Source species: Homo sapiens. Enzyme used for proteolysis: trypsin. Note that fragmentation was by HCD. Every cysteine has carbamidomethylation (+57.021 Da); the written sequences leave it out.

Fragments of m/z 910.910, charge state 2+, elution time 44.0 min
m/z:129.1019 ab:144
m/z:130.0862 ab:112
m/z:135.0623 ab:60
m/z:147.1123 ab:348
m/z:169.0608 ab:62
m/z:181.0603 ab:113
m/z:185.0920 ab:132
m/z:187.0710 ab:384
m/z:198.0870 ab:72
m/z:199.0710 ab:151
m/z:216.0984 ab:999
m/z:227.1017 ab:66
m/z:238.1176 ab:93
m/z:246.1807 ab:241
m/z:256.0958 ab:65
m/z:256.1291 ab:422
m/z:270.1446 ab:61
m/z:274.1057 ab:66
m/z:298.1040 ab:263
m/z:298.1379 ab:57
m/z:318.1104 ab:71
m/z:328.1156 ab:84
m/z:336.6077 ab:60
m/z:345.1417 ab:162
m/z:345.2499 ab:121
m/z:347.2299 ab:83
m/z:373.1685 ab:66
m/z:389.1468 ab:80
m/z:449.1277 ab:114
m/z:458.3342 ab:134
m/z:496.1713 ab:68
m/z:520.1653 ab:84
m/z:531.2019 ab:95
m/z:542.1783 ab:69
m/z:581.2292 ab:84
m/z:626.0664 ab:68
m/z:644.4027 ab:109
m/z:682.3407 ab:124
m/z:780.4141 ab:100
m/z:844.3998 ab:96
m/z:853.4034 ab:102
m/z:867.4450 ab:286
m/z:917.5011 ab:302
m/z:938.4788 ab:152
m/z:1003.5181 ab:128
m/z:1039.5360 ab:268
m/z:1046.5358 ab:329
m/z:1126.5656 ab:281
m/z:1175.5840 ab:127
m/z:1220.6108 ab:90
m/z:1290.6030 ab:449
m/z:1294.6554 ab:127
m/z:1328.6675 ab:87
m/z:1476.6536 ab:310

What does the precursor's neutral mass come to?
It comes to 1819.805 Da, via (m/z − 1.00728) × 2.

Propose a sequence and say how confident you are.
{"SQEGEN[Deamidated]EEGSEGELVVK": "98%"}

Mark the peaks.
129.1019 is y1-H2O, 130.0862 is y1-NH3, 147.1123 is y1, 169.0608 is int. EG-H2O, 187.0710 is int. EG, 198.0870 is b2-H2O, 199.0710 is b2-NH3, 216.0984 is b2, 246.1807 is y2, 274.1057 is int. EGS, 328.1156 is b3-NH3, 345.1417 is b3, 345.2499 is y3, 458.3342 is y4, 531.2019 is b5, 644.4027 is y6, 917.5011 is y9, 1046.5358 is y10, 1175.5840 is y11, 1290.6030 is y12, 1476.6536 is y14

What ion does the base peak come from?
mz=216.0984; ion=b2; description=the first 2 residues (SQ), charge 1+

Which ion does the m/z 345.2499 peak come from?
Peak at m/z 345.2499, assigned y3: the last 3 residues (VVK), charge 1+.